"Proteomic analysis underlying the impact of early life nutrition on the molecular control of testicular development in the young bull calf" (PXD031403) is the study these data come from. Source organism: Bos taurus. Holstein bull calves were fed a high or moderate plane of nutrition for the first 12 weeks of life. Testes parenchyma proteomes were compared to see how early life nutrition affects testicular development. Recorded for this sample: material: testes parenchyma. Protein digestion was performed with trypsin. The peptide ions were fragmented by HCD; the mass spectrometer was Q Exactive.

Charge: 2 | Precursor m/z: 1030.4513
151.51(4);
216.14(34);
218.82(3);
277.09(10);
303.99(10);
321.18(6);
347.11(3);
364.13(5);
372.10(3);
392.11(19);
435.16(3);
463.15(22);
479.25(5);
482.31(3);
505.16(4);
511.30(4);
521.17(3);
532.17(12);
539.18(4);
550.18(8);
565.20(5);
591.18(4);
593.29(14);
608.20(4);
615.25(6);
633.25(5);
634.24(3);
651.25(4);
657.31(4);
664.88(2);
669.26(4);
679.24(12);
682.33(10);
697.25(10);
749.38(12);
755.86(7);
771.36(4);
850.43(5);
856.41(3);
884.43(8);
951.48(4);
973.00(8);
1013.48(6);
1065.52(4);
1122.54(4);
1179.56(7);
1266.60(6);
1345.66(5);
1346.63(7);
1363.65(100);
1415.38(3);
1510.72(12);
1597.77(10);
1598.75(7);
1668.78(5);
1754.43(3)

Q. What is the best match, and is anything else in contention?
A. M[Oxidation]EDASFPSGGNTTGVNSASSK
Match confidence: 0.99

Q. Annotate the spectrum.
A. 321.18 [y3] | 479.25 [y5] | 593.29 [y6] | 749.38 [y8] | 850.43 [y9] | 951.48 [y10] | 1065.52 [y11] | 1122.54 [y12] | 1179.56 [y13] | 1266.60 [y14] | 1363.65 [y15] | 682.33 [y15++] | 1510.72 [y16] | 755.86 [y16++] | 1597.77 [y17] | 1668.78 [y18] | 277.09 [b2] | 392.11 [b3] | 463.15 [b4] | 550.18 [b5] | 697.25 [b6] | 1346.63 [y15-NH3] | 532.17 [b5-H2O] | 679.24 [b6-H2O] | 435.16 [a4] | 669.26 [a6]